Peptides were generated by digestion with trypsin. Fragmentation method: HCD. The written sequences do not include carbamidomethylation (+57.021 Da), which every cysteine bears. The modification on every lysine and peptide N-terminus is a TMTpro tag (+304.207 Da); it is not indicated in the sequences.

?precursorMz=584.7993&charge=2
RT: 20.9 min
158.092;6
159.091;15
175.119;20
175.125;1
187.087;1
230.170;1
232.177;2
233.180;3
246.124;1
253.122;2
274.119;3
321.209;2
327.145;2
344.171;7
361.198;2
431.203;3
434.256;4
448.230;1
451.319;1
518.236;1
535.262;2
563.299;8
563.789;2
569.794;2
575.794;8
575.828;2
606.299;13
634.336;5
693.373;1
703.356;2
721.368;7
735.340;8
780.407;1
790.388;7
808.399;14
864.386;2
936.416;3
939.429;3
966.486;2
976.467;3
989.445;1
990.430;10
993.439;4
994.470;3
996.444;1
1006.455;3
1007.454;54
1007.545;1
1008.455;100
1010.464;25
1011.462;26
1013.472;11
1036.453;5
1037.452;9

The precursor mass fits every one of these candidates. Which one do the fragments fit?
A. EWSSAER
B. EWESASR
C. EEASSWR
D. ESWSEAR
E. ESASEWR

Candidate C, EEASSWR. Matched ions (b and y): 4 for A, 4 for B, 12 for C, 4 for D and 6 for E.

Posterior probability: 99%
Fragment ions: y1-NH3 (158.092); imm. W (159.091); y1 (175.119); y2-NH3 (344.171); y2 (361.198); y3-NH3 (431.203); b1 (434.256); y3 (448.230); y4-NH3 (518.236); y4 (535.262); b2 (563.299); prec-H2O^2 (575.794); y5 (606.299); b3 (634.336); a4 (693.373); b4-H2O (703.356); b4 (721.368); y6 (735.340); a5 (780.407); b5-H2O (790.388); b5 (808.399); a6 (966.486); b6-H2O (976.467); b6 (994.470)